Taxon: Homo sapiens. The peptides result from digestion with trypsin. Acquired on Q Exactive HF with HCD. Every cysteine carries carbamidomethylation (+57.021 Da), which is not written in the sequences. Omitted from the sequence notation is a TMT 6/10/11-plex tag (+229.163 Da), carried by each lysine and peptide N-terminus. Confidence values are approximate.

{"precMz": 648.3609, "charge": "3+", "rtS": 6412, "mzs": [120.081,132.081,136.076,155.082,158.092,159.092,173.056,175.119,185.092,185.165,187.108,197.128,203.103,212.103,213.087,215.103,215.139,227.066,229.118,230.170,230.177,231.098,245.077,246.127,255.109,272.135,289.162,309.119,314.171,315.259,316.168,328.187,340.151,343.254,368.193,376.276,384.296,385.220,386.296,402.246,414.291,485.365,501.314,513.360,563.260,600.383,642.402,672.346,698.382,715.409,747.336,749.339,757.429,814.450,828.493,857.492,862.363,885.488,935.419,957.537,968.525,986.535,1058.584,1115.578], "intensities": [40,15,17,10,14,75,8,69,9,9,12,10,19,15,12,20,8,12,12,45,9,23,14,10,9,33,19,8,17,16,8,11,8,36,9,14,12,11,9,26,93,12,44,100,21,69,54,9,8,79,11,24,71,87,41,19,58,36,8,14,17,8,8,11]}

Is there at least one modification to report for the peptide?
No, none.

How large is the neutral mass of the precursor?
1942.061 Da, the result of (m/z minus 1.00728) times 3.

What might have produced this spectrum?
LAVEDGATEIDVVINR
Conf.: 0.99

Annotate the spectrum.
y1 at 175.12, y2 at 289.16, y3 at 402.25, y4 at 501.31, y5 at 600.38, y6 at 715.41, y7 at 828.49, y8 at 957.54, y9 at 1058.58, b1 at 343.25, b2 at 414.29, b3 at 513.36, b4 at 642.40, b5 at 757.43, b6 at 814.45, b7 at 885.49, b8 at 986.54, b9 at 1115.58, y1-NH3 at 158.09, y2-NH3 at 272.14, y3-NH3 at 385.22, y6-NH3 at 698.38, b8-H2O at 968.53, a1 at 315.26, a2 at 386.30, a3 at 485.37, a7 at 857.49, internal DG at 173.06, internal DV-CO at 187.11, internal TE-CO at 203.10, internal TE-H2O at 213.09, internal DV at 215.10, internal ED-H2O at 227.07, internal VE at 229.12, internal TE at 231.10, internal ED at 245.08, internal DVV at 314.17, internal IDV at 328.19, tag ion at 230.17

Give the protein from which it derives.
Deoxyribose-phosphate aldolase (DERA, Q9Y315), residues 145 to 160.